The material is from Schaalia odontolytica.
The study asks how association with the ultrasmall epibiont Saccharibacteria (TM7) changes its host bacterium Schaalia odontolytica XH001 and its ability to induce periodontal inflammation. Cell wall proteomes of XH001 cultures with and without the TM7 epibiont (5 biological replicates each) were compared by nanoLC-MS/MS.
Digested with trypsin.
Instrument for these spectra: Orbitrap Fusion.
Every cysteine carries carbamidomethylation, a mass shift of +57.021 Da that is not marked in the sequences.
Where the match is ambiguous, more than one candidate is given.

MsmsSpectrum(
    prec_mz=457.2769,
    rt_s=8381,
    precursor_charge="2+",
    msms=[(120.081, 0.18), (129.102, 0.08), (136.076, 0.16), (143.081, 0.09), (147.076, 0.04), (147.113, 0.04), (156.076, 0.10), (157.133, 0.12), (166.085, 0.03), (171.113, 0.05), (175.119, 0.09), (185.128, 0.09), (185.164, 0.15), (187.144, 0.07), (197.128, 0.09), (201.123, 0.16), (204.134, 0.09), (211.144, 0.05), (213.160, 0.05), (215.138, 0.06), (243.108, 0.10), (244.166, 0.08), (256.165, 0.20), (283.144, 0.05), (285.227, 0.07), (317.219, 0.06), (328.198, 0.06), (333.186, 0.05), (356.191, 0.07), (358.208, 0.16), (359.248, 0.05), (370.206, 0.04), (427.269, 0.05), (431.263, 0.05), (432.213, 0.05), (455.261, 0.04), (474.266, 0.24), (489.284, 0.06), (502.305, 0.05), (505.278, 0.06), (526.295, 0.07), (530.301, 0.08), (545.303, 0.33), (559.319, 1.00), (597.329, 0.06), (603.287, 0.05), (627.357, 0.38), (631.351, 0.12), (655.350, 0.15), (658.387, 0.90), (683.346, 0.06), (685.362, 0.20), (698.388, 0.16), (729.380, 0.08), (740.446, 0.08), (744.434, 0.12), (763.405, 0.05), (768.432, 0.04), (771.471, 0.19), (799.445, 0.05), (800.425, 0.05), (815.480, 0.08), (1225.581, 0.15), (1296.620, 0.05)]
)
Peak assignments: y(6)+ 559.319 | y(7)+ 658.387 | b(3)+ 256.165 | y(8)+ 771.471 | internal GAN 243.108 | b(2)+ 143.081 | y(2)+ 204.134 | y(1)-H2O+ 129.102 | internal GANI 356.191 | y(3)+ 317.219 | b(7)+ 597.329 | y(4)+ 431.263 | y(1)+ 147.113
Suggested sequence: AAIVGANIGK 99%
Modifications: none
Chemical formula: C40H72N12O12
Theoretical neutral mass: 912.5393 Da
Mass error: -0.0 ppm
Explained intensity: 37%
Observed mass: 912.539 Da